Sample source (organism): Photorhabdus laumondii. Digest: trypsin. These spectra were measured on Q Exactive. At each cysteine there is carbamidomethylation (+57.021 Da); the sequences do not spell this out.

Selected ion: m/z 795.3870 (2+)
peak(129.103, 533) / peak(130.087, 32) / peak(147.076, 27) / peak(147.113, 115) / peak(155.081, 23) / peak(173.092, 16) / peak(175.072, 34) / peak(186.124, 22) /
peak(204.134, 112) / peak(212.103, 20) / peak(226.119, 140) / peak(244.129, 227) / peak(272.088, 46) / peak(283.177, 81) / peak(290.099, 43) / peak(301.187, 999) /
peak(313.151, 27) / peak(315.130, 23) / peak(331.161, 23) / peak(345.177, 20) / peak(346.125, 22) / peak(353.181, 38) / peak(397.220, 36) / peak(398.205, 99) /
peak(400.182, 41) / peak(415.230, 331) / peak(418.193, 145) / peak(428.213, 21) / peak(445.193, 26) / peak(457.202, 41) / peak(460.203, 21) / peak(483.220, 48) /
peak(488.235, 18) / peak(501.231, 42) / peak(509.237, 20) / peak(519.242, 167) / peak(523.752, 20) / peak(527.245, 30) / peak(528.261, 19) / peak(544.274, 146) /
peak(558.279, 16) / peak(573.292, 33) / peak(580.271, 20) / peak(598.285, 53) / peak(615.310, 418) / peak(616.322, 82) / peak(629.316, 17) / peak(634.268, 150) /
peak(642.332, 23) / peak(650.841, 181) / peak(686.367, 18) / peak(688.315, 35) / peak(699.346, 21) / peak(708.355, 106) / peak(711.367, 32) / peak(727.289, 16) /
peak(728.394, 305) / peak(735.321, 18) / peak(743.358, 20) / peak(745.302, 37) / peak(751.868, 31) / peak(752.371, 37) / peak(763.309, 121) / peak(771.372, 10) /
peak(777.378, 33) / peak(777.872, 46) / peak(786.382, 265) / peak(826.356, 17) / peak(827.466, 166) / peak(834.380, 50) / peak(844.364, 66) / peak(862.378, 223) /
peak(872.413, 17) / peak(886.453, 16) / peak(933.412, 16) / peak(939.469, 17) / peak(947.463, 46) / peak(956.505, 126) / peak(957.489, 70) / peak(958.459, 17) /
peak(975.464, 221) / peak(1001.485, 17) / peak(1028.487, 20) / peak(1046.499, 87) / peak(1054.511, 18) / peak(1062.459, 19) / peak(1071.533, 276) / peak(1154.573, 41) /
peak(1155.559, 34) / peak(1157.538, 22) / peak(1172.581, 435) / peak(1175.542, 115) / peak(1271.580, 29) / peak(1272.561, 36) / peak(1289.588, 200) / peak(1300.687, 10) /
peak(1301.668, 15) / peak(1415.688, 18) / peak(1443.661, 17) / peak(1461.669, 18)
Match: SSDKTDEVIAENPGK
How sure: 99%
Elemental formula: C65H108N18O28 | Calculated monoisotopic mass: 1588.7580 Da | Error: +0.9 ppm | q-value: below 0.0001 | Protein: 6-phosphogluconate dehydrogenase, decarboxylating (gndA, A0A6L9JIG6) | Protein's organism: Photorhabdus laumondii
Explained peaks: y3 at 301.187; y1-H2O at 129.103; y11 at 1172.581; y6 at 615.310; y4 at 415.230; y7 at 728.394; y10 at 1071.533; precursor-H2O^2 at 786.382; internal DK at 244.129; b8 at 862.378; b9 at 975.464; b12 at 1289.588; y12^2 at 650.841; b5 at 519.242; y8 at 827.466; b6 at 634.268; y5 at 544.274; b4 at 418.193; y9 at 956.505; b7 at 763.309; y1 at 147.113; b11 at 1175.542; y2 at 204.134; y13^2 at 708.355; y4-NH3 at 398.205; b10 at 1046.499; y6 M+1 at 616.322; y3-H2O at 283.177; b8-H2O at 844.364; y6-NH3 at 598.285; a8 at 834.380; b3-H2O at 272.088; a9 at 947.463; b3 at 290.099; b5-H2O at 501.231; b4-H2O at 400.182; y11-H2O at 1154.573; b7-H2O at 745.302; y14^2 M+1 at 752.371; b12-NH3 at 1272.561; y4-H2O at 397.220; b2 at 175.072; y11-NH3 at 1155.559; y7-NH3 at 711.367; y1-NH3 at 130.087; y14^2 at 751.868; y5-NH3 at 527.245; b12-H2O at 1271.580; a2 at 147.076; internal SDK-H2O at 313.151; internal TDEV at 445.193; y12-NH3^2 at 642.332; internal PG at 155.081; internal SDK at 331.161; internal AEN at 315.130; internal TDE at 346.125; y2-H2O at 186.124; b11-H2O at 1157.538; internal IAEN at 428.213; internal DKTD at 460.203; y13-H2O^2 at 699.346; b10^2 at 523.752; internal NP at 212.103; y14-NH3^2 at 743.358; internal DKT at 345.177; b10-H2O at 1028.487; a7 at 735.321; y10-NH3 at 1054.511; b9^2 at 488.235; b14 at 1443.661; y12 at 1300.687